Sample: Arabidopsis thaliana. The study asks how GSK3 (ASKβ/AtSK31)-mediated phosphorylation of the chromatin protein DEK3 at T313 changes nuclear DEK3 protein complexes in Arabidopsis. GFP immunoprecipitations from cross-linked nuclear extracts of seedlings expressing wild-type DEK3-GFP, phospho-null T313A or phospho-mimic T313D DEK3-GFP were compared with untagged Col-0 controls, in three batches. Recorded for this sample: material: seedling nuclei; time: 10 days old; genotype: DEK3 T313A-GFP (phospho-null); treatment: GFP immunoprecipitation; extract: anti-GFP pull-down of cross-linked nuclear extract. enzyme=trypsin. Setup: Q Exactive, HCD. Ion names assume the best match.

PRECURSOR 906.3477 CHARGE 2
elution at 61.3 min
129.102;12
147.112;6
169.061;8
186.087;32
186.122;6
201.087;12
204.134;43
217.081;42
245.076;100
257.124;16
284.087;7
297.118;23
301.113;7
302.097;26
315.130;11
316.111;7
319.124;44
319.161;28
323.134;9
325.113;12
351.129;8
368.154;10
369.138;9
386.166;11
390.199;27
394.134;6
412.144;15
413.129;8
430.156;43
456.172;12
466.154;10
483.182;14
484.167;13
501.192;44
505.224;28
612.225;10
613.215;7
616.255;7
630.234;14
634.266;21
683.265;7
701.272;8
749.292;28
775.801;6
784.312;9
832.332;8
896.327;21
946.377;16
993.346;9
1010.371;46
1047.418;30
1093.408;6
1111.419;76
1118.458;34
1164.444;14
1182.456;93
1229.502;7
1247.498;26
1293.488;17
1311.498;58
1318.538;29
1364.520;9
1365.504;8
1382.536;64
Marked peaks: 147.112 -> y1+ +K, 204.134 -> y2+ +G, 319.161 -> y3+ +D, 390.199 -> y4+ +A, 505.224 -> y5+ +D, 634.266 -> y6+ +E, 749.292 -> y7+ +D, 896.327 -> y8+ +M[Oxidation], 1010.371 -> y9+ +N, 1111.419 -> y10+ +T, 1182.456 -> y11+ +A, 1311.498 -> y12+ +E, 1382.536 -> y13+ +A, 784.312 -> y15++ +GQ, 245.076 -> b2+ +DE, 302.097 -> b3+ +G, 430.156 -> b4+ +Q, 501.192 -> b5+ +A, 630.234 -> b6+ +E, 701.272 -> b7+ +A, 129.102 -> y1-H2O+, 186.122 -> y2-H2O+, 616.255 -> y6-H2O+, 832.332 -> y8-CH4SO+, 946.377 -> y9-CH4SO+, 993.346 -> y9-NH3+, 1047.418 -> y10-CH4SO+, 1093.408 -> y10-H2O+, 1118.458 -> y11-CH4SO+, 1164.444 -> y11-H2O+, 1247.498 -> y12-CH4SO+, 1293.488 -> y12-H2O+, 1318.538 -> y13-CH4SO+, 1364.520 -> y13-H2O+, 1365.504 -> y13-NH3+, 775.801 -> y15-NH3++, 284.087 -> b3-H2O+, 412.144 -> b4-H2O+, 413.129 -> b4-NH3+, 483.182 -> b5-H2O+, 484.167 -> b5-NH3+, 612.225 -> b6-H2O+, 613.215 -> b6-NH3+, 683.265 -> b7-H2O+, 217.081 -> a2+, 186.087 -> internal GQ, 201.087 -> internal AE, 257.124 -> internal GQA, 297.118 -> internal EGQ-H2O, 315.130 -> internal EGQ, 316.111 -> internal EDA, 386.166 -> internal EGQA
Proposed peptide: DEGQAEATNM[Oxidation]DEDADGK
Confidence in the match: very strong, 99%
Lower-ranked matches: none found
Monoisotopic mass: 1810.6799 Da
Precursor error: +0.5 ppm
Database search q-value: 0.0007
Order taken from the database: D1-E2